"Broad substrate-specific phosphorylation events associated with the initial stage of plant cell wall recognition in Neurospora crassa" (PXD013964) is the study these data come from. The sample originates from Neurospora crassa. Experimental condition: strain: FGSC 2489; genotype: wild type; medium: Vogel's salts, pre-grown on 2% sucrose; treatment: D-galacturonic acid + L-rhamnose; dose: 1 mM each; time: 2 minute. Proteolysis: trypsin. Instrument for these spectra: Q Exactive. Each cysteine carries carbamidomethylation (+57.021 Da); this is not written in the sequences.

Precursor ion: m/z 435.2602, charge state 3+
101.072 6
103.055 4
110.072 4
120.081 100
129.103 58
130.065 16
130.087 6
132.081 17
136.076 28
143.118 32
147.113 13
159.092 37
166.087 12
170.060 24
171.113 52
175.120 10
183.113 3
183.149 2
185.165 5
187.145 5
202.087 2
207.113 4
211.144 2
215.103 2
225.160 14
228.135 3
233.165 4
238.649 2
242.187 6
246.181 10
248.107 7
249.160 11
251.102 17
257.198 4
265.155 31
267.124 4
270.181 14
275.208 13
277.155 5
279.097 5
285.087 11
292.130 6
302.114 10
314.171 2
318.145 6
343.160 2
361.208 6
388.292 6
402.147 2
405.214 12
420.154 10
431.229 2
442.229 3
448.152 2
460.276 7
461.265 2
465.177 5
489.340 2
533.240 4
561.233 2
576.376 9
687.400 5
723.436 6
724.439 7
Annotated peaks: 101.072 imm. Q; 129.103 y1-H2O; 130.087 y1-NH3; 136.076 imm. Y; 147.113 y1; 246.181 y2; 249.160 a2; 277.155 b2; 361.208 y3; 405.214 b3; 460.276 y4; 687.400 y7
Matches:
1. IYQVIGAVVDVK - 90%
Modifications: none
Chemical formula: C61H102N14O17
Precursor mass error: +3.1 ppm
Bonds covered: 7 of 11
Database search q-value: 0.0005
Organism: Neurospora crassa
Measured neutral mass: 1302.759 Da
Stretches of unproven order: I1-Y2, V4-I5, G6-V8